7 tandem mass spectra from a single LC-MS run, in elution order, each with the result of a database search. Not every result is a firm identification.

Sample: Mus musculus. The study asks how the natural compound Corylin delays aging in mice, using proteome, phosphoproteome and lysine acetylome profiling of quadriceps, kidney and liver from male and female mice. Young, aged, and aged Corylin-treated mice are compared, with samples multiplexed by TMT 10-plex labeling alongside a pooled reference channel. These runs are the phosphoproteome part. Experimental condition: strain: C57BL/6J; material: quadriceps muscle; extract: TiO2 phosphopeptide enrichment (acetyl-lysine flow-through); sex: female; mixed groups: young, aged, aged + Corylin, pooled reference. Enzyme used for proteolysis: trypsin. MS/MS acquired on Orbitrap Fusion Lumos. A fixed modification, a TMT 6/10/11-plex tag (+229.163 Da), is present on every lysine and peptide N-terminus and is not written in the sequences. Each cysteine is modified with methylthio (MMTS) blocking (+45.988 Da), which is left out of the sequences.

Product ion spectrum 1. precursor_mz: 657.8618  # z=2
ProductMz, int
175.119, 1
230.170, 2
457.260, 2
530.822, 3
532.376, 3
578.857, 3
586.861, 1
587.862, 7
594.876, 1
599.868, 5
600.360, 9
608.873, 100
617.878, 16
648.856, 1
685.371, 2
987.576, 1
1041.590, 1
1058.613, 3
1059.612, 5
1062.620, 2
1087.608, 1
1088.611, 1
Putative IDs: {"TGS(ph)VEKR": "low, 50%", "T(ph)GSVEKR": "low, 45%"}
The peaks do not settle the modification site.
Assigned peaks for the leading candidate: 608.873 (p-H3PO4++), 532.376 (y2+), 230.170 (tag ion), 685.371 (b5-H3PO4+), 457.260 (b3-H3PO4+), 175.119 (y1+), 648.856 (p-H2O++)

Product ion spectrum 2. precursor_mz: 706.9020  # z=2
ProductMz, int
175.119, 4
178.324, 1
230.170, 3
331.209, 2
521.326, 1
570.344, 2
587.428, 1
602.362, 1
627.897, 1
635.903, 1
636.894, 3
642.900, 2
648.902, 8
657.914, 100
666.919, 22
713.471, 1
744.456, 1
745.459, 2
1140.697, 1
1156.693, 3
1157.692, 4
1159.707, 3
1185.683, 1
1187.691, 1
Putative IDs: {"KGS(ph)TAVGVR": "high, 98%"}
Assigned peaks: 657.914 (p-H3PO4++), 175.119 (y1+), 230.170 (tag ion), 331.209 (y3+), 713.471 (b3-H3PO4+), 602.362 (y6+), 1140.697 (b8-H3PO4+), 521.326 (b7-H3PO4++), 587.428 (b1+)

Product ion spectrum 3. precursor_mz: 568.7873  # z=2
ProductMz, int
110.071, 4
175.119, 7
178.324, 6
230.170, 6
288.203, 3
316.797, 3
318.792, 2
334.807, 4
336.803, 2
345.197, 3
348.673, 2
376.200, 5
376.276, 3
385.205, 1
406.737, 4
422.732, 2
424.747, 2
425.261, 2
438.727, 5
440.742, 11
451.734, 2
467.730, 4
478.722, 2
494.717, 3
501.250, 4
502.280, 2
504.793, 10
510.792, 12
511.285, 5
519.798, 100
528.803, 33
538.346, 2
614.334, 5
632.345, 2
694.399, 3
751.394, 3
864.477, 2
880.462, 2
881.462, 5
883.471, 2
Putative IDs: {"DS(ph)SLHLR": "low, 50%", "DSS(ph)LHLR": "low, 50%"}
The peaks do not settle the modification site.
Assigned peaks for the leading candidate: 519.798 (p-H3PO4++), 175.119 (y1+), 230.170 (tag ion), 376.200 (b5-H3PO4++), 614.334 (b4-H3PO4+), 110.071 (imm. H), 501.250 (b3-H3PO4+), 751.394 (b5-H3PO4+), 288.203 (y2+), 694.399 (y6-H3PO4+), 345.197 (b1+), 538.346 (y4+), 425.261 (y3+), 864.477 (b6-H3PO4+)

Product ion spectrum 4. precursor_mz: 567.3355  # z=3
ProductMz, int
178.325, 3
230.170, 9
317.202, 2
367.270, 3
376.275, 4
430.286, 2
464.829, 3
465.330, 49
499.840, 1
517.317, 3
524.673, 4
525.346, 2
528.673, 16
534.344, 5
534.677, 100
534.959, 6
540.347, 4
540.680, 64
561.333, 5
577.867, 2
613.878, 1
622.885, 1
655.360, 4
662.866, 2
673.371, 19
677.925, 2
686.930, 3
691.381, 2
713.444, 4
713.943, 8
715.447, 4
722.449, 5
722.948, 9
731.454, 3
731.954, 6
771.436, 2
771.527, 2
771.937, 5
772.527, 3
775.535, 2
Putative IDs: {"SLSSS(ph)PVKK": "fairly high, 95%"}
Assigned peaks: 534.677 (p-H3PO4+++), 465.330 (y4++), 673.371 (b5-H3PO4+), 230.170 (tag ion), 561.333 (p-H2O+++), 376.275 (y1+), 367.270 (y2++), 517.317 (b3+), 430.286 (b2+), 317.202 (b1+), 662.866 (b8++), 613.878 (b8-H3PO4++), 499.840 (y5-H3PO4++)

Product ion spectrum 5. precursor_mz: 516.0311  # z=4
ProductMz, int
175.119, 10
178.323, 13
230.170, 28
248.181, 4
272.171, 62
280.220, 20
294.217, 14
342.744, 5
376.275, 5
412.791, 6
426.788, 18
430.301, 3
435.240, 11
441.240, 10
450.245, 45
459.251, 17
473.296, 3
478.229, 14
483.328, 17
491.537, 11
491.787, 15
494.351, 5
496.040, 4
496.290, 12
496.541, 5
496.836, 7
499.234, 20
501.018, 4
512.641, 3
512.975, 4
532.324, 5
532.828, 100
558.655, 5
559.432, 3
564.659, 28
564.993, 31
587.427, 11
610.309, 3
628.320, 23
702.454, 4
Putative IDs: {"KPPAPDPFARSS(ph)PR": "fairly high, 90%", "KPPAPDPFARS(ph)SPR": "very low, 10%"}
The peaks do not settle the modification site.
Assigned peaks for the leading candidate: 532.828 (b6++), 272.171 (y2+), 450.245 (y8-H3PO4++), 230.170 (tag ion), 499.234 (y8++), 426.788 (b4++), 491.787 (p-H3PO4++++ M+1), 294.217 (b1++), 478.229 (internal-PPAPD), 587.427 (b1+), 491.537 (p-H3PO4++++), 175.119 (y1+), 342.744 (b2++), 512.975 (b10+++ M+1), 512.641 (b10+++), 559.432 (a1+)

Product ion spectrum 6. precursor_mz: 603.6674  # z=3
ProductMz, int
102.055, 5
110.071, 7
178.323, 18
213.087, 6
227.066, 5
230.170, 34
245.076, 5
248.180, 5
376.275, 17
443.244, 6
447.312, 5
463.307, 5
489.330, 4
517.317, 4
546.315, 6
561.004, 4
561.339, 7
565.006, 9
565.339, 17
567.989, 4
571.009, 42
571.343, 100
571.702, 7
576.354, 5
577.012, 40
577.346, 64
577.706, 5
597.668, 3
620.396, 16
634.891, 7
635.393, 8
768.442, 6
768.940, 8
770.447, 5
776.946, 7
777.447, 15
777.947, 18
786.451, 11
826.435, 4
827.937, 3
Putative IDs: {"GSS(ph)SGFKPFK": "low, 50%", "GS(ph)SSGFKPFK": "very low, 35%"}
The peaks do not settle the modification site.
Assigned peaks for the leading candidate: 571.009 (p-H3PO4+++), 230.170 (tag ion), 376.275 (y1+), 620.396 (y3+), 635.393 (y7++ M+1), 634.891 (y7++), 443.244 (b3-H3PO4+), 546.315 (b7-H3PO4++), 489.330 (y4++), 597.668 (p-H2O+++)

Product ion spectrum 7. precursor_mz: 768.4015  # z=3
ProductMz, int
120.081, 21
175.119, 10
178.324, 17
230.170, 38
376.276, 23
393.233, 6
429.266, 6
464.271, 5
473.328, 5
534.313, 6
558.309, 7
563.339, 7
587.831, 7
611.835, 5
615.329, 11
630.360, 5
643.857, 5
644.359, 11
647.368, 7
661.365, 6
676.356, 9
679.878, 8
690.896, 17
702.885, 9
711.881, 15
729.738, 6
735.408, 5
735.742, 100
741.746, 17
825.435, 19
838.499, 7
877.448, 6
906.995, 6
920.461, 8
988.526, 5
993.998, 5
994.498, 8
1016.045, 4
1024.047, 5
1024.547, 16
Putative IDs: {"YAVFDLAEGKS(ph)YVFR": "fairly high, 90%"}
Assigned peaks: 735.742 (p-H3PO4+++), 230.170 (tag ion), 120.081 (imm. F), 825.435 (b5+), 690.896 (y10-H3PO4++), 175.119 (y1+), 920.461 (y13++), 563.339 (b3+), 393.233 (b1+), 906.995 (y14-H3PO4++), 534.313 (y7-H3PO4++), 464.271 (b2+), 1016.045 (b14-H3PO4++)